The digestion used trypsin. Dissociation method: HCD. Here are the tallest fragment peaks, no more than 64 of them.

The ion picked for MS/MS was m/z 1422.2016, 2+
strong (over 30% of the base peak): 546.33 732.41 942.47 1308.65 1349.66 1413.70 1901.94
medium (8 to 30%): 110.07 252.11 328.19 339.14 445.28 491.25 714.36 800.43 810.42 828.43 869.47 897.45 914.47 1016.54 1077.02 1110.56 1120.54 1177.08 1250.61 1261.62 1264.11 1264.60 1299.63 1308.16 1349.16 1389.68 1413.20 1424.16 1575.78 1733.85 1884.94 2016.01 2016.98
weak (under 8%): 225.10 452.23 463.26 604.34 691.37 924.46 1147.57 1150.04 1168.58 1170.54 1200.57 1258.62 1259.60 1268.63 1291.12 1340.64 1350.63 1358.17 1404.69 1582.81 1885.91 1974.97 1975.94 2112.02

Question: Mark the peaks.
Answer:
m/z 445.28: y4+
m/z 546.33: y5+ +T
m/z 732.41: y6+ +W
m/z 869.47: y7+ +H
m/z 1016.54: y8+ +F
m/z 1147.57: y9+ +M
m/z 1261.62: y10+ +N
m/z 1389.68: y11+ +Q
m/z 1575.78: y13+ +SV
m/z 1733.85: y15+ +GT
m/z 1901.94: y17+ +PA
m/z 2016.01: y18+ +N
m/z 1077.02: y19++ +H
m/z 1120.54: y20++ +S
m/z 1177.08: y21++ +L
m/z 1258.62: y22++ +Y
m/z 1308.16: y23++ +V
m/z 328.19: b3+ +LDV
m/z 491.25: b4+ +Y
m/z 604.34: b5+ +L
m/z 691.37: b6+ +S
m/z 828.43: b7+ +H
m/z 942.47: b8+ +N
m/z 1110.56: b10+ +PA
m/z 1268.63: b12+ +GT
m/z 1582.81: b15+ +SVQ
m/z 2112.02: b19+
m/z 1264.11: b22++ +WTQ
m/z 1299.63: b23++ +A
m/z 1349.16: b24++ +V
m/z 1884.94: y17-NH3+
m/z 1168.58: y21-NH3++
m/z 810.42: b7-H2O+
m/z 924.46: b8-H2O+
m/z 1250.61: b12-H2O+
m/z 1291.12: b23-NH3++
m/z 1340.64: b24-NH3++
m/z 463.26: a4+
m/z 800.43: a7+
m/z 914.47: a8+
m/z 1413.20: parent-H2O++
m/z 1413.70: parent-NH3++
m/z 225.10: internal SH
m/z 252.11: internal HN
m/z 339.14: internal SHN
m/z 452.23: internal LSHN
m/z 110.07: imm. H
m/z 1308.65: y23++ isotope
m/z 1349.66: b24++ isotope

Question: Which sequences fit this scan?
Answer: LDVYLSHNPAGTSVQNMFHWTQAVK - 0.99

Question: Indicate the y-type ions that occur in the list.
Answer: y4, y5, y6, y7, y8, y9, y10, y11, y13, y15, y17, y18, y19, y20, y21, y22 and y23.

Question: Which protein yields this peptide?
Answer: Gastric triacylglycerol lipase (LIPF, P07098), residues 275 to 299.

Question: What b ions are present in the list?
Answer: b3, b4, b5, b6, b7, b8, b10, b12, b15, b19, b22, b23 and b24.

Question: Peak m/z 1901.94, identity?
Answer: At m/z 1901.94: y17+, corresponding to the last 17 residues (PAGTSVQNMFHWTQAVK), charge 1+.